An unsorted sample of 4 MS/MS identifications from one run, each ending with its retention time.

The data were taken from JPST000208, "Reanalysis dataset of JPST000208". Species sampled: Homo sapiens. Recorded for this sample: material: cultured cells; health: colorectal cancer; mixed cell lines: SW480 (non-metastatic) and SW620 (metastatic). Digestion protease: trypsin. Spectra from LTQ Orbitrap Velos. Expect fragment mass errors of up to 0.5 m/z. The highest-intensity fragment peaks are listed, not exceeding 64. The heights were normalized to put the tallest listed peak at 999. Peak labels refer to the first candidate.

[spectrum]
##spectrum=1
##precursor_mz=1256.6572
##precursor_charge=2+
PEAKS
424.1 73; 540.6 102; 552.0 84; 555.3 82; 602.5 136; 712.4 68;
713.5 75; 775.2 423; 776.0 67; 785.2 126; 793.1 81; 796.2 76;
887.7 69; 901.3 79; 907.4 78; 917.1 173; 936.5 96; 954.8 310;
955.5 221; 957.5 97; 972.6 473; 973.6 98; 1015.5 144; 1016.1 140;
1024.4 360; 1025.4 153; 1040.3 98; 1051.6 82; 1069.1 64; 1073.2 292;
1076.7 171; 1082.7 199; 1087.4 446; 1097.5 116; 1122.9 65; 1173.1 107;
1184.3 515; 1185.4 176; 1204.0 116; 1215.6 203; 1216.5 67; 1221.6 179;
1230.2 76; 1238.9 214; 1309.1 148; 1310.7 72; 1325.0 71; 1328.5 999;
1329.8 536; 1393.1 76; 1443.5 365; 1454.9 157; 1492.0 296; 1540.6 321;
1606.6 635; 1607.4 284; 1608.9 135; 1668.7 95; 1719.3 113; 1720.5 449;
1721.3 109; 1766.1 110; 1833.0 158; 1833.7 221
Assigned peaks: y_9 = 972.6 | y_10 = 1087.4 | y_11 = 1215.6 | y_12 = 1328.5 | y_13 = 1443.5 | y_14 = 1606.6 | y_16 = 1833.0 | y_16^2 = 917.1 | y_18^2 = 1024.4 | b_5 = 552.0 | b_7 = 793.1 | b_10 = 1184.3 | b_13 = 1540.6 | b_14 = 1668.7 | y_6-H2O = 712.4 | y_12-H2O = 1310.7 | y_18-H2O^2 = 1015.5 | b_7-H2O = 775.2 | y_9 M+1 = 973.6 | b_10 M+1 = 1185.4 | y_11 M+1 = 1216.5 | y_14 M+1 = 1607.4
Hits:
1. YGEDSKLIYDLKDQGGELLSLR | confident
RT (min): 68.1

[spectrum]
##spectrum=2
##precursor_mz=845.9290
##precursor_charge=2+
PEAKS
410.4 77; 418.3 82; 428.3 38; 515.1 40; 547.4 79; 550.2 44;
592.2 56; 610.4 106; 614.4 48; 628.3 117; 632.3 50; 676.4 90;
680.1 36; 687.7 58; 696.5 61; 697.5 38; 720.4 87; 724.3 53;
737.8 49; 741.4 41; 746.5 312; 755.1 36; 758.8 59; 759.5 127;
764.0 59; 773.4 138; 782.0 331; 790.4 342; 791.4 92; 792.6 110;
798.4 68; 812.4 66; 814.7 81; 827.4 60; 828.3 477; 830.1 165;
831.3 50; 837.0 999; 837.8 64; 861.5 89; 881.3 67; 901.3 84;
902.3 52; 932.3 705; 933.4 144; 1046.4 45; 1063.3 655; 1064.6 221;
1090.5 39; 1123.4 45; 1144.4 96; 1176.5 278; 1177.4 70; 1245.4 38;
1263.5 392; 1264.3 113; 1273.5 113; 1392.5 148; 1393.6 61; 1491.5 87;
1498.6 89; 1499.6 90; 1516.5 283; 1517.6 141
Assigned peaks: y_3 = 418.3 | y_6 = 790.4 | y_8 = 932.3 | y_9 = 1063.3 | y_10 = 1176.5 | y_11 = 1263.5 | y_11^2 = 632.3 | y_12 = 1392.5 | y_13 = 1491.5 | y_13^2 = 746.5 | y_14^2 = 782.0 | b_5 = 515.1 | b_6 = 628.3 | b_9 = 901.3 | b_11 = 1144.4 | b_12 = 1273.5 | b_14 = 1516.5 | y_9-NH3 = 1046.4 | y_11-H2O = 1245.4 | y_12-H2O^2 = 687.7 | b_8-H2O = 812.4 | b_14-H2O = 1498.6 | b_14-NH3 = 1499.6 | precursor-H2O^2 = 837.0 | y_6 M+1 = 791.4 | b_9 M+1 = 902.3 | y_8 M+1 = 933.4 | y_10 M+1 = 1177.4 | y_11 M+1 = 1264.3 | y_12 M+1 = 1393.6 | b_14 M+1 = 1517.6
Hits:
1. KAVESLMAANEEKDR | confident
RT (min): 19.5

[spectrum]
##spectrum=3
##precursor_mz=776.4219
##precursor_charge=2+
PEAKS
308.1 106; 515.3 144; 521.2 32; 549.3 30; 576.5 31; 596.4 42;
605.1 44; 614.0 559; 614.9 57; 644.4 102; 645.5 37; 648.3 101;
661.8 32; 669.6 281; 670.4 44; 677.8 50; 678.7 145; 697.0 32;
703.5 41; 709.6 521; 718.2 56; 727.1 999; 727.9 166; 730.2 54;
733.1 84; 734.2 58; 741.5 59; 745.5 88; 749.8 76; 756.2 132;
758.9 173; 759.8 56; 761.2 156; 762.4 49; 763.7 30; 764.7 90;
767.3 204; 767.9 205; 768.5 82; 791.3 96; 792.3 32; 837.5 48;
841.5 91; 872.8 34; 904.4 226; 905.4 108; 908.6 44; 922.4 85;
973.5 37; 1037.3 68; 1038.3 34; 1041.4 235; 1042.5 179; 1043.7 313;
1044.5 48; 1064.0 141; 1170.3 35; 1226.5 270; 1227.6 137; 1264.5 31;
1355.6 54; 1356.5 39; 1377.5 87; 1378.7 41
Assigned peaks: y_4 = 515.3 | y_5 = 644.4 | y_6 = 791.3 | y_7 = 904.4 | y_8 = 1041.4 | y_8^2 = 521.2 | y_10 = 1226.5 | y_10^2 = 614.0 | y_11 = 1355.6 | y_11^2 = 678.7 | y_12^2 = 727.1 | b_6 = 648.3 | b_7 = 761.2 | b_9 = 1037.3 | b_11 = 1264.5 | b_12 = 1377.5 | b_3-H2O = 308.1 | precursor-H2O^2 = 767.3 | y_5 M+1 = 645.5 | b_7 M+1 = 762.4 | y_6 M+1 = 792.3 | y_7 M+1 = 905.4 | b_9 M+1 = 1038.3 | y_8 M+1 = 1042.5 | y_10 M+1 = 1227.6 | y_11 M+1 = 1356.5 | b_12 M+1 = 1378.7
Hits:
1. VPEGQHLFENLLR | confident
RT (min): 56.5

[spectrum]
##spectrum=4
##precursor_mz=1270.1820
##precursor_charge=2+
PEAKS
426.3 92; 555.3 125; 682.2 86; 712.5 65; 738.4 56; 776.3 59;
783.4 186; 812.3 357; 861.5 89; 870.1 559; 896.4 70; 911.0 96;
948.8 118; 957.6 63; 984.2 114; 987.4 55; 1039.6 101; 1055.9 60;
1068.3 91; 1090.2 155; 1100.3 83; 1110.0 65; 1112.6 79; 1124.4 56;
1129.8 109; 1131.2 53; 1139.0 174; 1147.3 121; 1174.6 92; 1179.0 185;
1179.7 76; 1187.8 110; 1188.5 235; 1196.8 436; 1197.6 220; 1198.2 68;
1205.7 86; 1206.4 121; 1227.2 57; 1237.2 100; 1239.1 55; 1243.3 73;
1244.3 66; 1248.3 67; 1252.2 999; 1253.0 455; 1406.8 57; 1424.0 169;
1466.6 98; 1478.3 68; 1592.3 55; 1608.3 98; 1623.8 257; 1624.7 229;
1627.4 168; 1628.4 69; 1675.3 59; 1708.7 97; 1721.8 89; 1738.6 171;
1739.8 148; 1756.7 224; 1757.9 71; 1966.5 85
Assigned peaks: y_7 = 783.4 | y_9 = 1068.3 | y_10 = 1196.8 | y_12 = 1424.0 | y_12^2 = 712.5 | y_14 = 1623.8 | y_14^2 = 812.3 | y_15^2 = 870.1 | y_19^2 = 1112.6 | y_20^2 = 1205.7 | b_8 = 987.4 | b_13 = 1627.4 | b_14 = 1756.7 | y_10-NH3 = 1179.7 | y_12-NH3 = 1406.8 | y_15-NH3 = 1721.8 | y_18-H2O^2 = 1039.6 | b_10-NH3 = 1227.2 | y_5-H2O or b_4-H2O = 555.3 | y_17^2 or b_16^2 = 984.2 | b_14-H2O or y_15 = 1738.6 | y_14 M+1 = 1624.7 | b_13 M+1 = 1628.4
Hits:
1. EWQELDDAEKVQREPLLTLVK | confident
RT (min): 62.5